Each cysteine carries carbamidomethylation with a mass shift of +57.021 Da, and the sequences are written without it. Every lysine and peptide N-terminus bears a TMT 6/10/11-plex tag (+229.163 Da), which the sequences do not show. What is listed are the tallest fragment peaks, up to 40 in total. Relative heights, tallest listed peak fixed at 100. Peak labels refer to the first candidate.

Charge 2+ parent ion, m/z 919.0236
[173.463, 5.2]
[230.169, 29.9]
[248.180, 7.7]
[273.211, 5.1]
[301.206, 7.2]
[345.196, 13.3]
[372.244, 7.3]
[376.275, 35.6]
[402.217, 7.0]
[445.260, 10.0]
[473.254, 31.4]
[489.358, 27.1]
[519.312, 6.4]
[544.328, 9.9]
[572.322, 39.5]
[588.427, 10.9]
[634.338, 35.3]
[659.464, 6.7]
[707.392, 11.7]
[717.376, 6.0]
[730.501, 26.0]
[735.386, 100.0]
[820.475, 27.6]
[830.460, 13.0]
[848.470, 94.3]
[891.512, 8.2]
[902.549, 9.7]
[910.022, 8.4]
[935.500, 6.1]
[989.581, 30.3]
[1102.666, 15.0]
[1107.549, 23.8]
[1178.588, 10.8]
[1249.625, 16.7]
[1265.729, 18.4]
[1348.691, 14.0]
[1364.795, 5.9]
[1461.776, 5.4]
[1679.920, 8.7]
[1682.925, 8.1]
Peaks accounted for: whole tag 230.169; b1 345.196; y1 376.275; b2 402.217; a3 445.260; b3 473.254; y2 489.358; a4 544.328; b4 572.322; y3 588.427; y4 659.464; a5 707.392; b5-18 717.376; y5 730.501; b5 735.386; a6 820.475; b6-18 830.460; b6 848.470; y7 902.549; p-18(2+) 910.022; b7 935.500; y8 989.581; y9 1102.666; b9 1107.549; b10 1178.588; b11 1249.625; y10 1265.729; b12 1348.691; y11 1364.795; b13 1461.776
Putative IDs:
1. DGAVYISGDAAVIK (firm, 99%)
Modifications: only the fixed ones | Elemental formula: C77[13C]8H139N17[15N]2O25 | Calculated mass: 1836.0399 Da | Intensity explained: 87% | Organism: Chaetomium thermophilum | Order not fixed by the main ion series: G8-D9

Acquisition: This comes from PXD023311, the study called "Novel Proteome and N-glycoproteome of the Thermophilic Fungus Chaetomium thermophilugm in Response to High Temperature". Organism: Thermochaetoides thermophila. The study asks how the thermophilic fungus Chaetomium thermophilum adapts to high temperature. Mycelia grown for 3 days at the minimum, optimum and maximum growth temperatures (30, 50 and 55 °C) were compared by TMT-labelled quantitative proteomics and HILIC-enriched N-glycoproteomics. Sample conditions: strain: CGMCC 3.17990; material: mycelium; medium: CCM medium; time: 3 days growth; temperature: 30, 50 and 55 °C mixed in one TMT set; fraction: 17. Peptides were produced with trypsin as the protease. Mass spectrometer: Q Exactive Plus. Fragmentation method: HCD.